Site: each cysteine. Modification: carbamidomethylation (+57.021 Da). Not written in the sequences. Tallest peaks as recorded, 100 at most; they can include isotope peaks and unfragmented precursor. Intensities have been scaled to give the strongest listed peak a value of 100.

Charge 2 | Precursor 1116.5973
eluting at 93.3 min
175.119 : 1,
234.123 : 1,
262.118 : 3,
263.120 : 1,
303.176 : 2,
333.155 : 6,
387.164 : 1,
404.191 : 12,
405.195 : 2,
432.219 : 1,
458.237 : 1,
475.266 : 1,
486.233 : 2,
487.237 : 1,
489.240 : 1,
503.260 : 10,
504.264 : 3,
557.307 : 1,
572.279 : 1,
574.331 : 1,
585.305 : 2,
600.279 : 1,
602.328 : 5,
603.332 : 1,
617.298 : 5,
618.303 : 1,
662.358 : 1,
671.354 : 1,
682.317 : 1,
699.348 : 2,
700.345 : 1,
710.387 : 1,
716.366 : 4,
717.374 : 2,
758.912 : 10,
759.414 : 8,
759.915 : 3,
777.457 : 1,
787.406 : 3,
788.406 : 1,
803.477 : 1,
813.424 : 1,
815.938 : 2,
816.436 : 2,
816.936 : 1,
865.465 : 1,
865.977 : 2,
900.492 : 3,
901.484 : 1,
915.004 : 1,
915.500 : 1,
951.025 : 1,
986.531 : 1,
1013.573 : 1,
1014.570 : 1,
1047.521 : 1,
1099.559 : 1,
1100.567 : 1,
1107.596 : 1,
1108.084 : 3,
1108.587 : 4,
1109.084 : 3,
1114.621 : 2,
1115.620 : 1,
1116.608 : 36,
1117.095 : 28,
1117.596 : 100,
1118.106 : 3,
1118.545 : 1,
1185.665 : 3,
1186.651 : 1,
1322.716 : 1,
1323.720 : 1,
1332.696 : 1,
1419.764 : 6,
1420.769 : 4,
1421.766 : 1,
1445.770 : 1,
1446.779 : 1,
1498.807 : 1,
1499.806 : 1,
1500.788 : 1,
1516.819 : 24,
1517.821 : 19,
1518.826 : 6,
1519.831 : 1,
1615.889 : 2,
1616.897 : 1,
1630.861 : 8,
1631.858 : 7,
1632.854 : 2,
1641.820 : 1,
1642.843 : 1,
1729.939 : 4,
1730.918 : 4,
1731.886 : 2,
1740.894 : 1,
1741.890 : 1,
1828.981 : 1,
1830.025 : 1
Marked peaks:
175.119: y1
234.123: a2
262.118: b2
263.120: b2 isotope
303.176: y2
333.155: b3
387.164: b4-NH3
404.191: b4
405.195: b4 isotope
432.219: y3
475.266: a5
486.233: b5-NH3
487.237: b5-NH3 isotope
489.240: y4
503.260: b5
504.264: b5 isotope
574.331: a6
585.305: b6-NH3
600.279: y6-NH3
602.328: b6
603.332: b6 isotope
617.298: y6
618.303: y6 isotope
699.348: b7-NH3
710.387: y14++
716.366: b7
717.374: b7 isotope
758.912: b15++
759.414: b15++ isotope
759.915: b15++ 2nd isotope
787.406: y8
788.406: y8 isotope
813.424: b8
815.938: y16++
816.436: y16++ isotope
816.936: y16++ 2nd isotope
865.465: y17++
900.492: y9
915.004: y18++
915.500: y18++ isotope
1013.573: y10
1014.570: y10 isotope
1047.521: b10
1107.596: prec-H2O++
1108.084: prec-NH3++
1108.587: prec-NH3++ isotope
1109.084: prec-NH3++ 2nd isotope
1114.621: y11
1115.620: y11 isotope
1185.665: y12
1322.716: y13
1323.720: y13 isotope
1332.696: b13
1419.764: y14
1420.769: y14 isotope
1421.766: y14 2nd isotope
1445.770: b14
1446.779: b14 isotope
1498.807: b15-H2O
1499.806: b15-H2O isotope
1516.819: b15
1517.821: b15 isotope
1518.826: b15 2nd isotope
1519.831: b15 3rd isotope
1615.889: b16
1616.897: b16 isotope
1630.861: y16
1631.858: y16 isotope
1632.854: y16 2nd isotope
1729.939: y17
1828.981: y18
Possible sequences: {"NFAAVVNPPHATILAVGAGEQR": "99%"}
Modified residues: none | Error: -0.5 ppm | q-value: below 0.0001 | Order not shown by the fragments: N1-F2, G17-A18

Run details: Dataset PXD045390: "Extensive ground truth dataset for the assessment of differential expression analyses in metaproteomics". enzyme=trypsin. These are HCD spectra acquired on Orbitrap Exploris 480.